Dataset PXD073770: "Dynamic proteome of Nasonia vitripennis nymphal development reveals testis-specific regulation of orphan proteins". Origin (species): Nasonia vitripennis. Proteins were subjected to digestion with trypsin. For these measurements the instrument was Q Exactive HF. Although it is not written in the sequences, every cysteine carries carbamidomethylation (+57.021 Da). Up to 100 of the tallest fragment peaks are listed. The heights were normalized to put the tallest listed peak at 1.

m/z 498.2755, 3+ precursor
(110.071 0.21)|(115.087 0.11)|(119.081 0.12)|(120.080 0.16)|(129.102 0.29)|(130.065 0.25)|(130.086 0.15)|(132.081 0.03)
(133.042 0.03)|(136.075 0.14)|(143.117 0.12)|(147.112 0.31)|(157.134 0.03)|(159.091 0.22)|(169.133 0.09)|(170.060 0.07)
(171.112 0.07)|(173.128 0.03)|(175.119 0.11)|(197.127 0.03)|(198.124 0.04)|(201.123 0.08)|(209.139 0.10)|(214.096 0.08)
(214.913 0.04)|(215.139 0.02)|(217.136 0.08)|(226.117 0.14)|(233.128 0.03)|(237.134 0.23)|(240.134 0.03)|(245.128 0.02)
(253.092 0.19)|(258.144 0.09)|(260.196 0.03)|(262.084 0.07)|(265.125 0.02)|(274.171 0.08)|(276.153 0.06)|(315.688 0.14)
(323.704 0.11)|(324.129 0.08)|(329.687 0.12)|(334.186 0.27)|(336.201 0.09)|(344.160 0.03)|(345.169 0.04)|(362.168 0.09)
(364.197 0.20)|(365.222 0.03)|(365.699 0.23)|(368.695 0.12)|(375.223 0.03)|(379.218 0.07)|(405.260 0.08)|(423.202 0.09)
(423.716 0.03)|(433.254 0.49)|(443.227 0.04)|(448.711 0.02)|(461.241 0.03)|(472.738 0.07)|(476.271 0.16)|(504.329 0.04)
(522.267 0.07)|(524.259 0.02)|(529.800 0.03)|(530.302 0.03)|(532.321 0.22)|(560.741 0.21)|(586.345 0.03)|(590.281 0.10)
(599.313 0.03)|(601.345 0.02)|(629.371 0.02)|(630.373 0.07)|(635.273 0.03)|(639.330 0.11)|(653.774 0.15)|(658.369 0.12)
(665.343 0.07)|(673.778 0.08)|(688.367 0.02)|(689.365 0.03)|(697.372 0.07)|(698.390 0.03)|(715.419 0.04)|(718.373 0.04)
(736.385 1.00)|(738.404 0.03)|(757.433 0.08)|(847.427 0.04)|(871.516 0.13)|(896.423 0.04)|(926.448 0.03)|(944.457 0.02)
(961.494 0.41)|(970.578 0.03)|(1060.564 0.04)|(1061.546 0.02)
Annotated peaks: 147.11 y1 +K | 276.15 y2 +E | 375.22 y3 +V | 476.27 y4 +T | 639.33 y5 +Y | 736.39 y6 +P | 368.70 y6^2 | 961.49 y8 +PQ | 1060.56 y9 +V | 599.31 y10^2 +H | 697.37 y12^2 +PV | 197.13 b2 +VP | 433.25 b4 +VH | 532.32 b5 +V | 629.37 b6 +P | 757.43 b7 +Q | 379.22 b7^2 | 129.10 y1-H2O | 130.09 y1-NH3 | 258.14 y2-H2O | 718.37 y6-H2O | 847.43 y7-NH3 | 423.72 y7-H2O^2 | 944.46 y8-NH3 | 472.74 y8-NH3^2 | 522.27 y9-NH3^2 | 688.37 y12-H2O^2 | 665.34 b12-NH3^2 | 169.13 a2 | 405.26 a4 | 504.33 a5 | 173.13 internal-TV-CO | 198.12 internal-PQ-CO | 201.12 internal-TV | 209.14 internal-VH-CO | 226.12 internal-PQ | 237.13 internal-VH | 334.19 internal-PVH | 336.20 internal-VHV | 344.16 internal-PYT-H2O | 362.17 internal-PYT | 530.30 internal-PVHVP | 590.28 internal-PYTVE | 110.07 immonium H | 136.08 immonium Y
ID: VPVHVPQPYTVEK
Confidence in the match: confident
Modified residues: none | Calculated monoisotopic mass: 1491.8086 Da | Mass error: -2.6 ppm | Cleavages seen: 12 of 12 | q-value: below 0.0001 | Protein: Uncharacterized protein (100122712, A0A7M6W8H2) | Species: Nasonia vitripennis | Neutral mass: 1491.805 Da
Probable co-eluting peptide: DHAVVVGVFRPPAK (3+, m/z 497.95): 253.09 b2 | 324.13 b3 | 715.42 y6 | 871.52 y8 | 970.58 y9